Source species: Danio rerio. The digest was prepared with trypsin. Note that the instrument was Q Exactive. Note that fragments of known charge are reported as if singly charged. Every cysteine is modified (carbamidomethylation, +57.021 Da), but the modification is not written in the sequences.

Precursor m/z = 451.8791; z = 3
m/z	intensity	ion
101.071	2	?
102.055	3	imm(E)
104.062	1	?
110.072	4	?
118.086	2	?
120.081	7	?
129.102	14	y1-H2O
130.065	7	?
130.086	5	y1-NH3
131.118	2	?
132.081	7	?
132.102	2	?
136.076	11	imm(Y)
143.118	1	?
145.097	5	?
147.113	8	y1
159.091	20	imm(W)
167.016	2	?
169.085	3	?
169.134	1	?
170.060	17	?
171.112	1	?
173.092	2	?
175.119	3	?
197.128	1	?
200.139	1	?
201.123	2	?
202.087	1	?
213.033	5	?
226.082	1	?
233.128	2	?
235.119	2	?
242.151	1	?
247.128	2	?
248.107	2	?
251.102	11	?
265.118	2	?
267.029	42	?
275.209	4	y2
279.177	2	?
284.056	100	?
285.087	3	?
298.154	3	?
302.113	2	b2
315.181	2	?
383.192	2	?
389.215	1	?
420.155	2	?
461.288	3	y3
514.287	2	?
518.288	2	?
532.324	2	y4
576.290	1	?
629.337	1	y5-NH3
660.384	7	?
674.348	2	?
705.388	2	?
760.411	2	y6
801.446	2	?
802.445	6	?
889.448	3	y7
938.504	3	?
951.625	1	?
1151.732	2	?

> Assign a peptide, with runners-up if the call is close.
#1 WDYENNAWKK 99%

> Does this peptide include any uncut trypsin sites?
1, located after K9.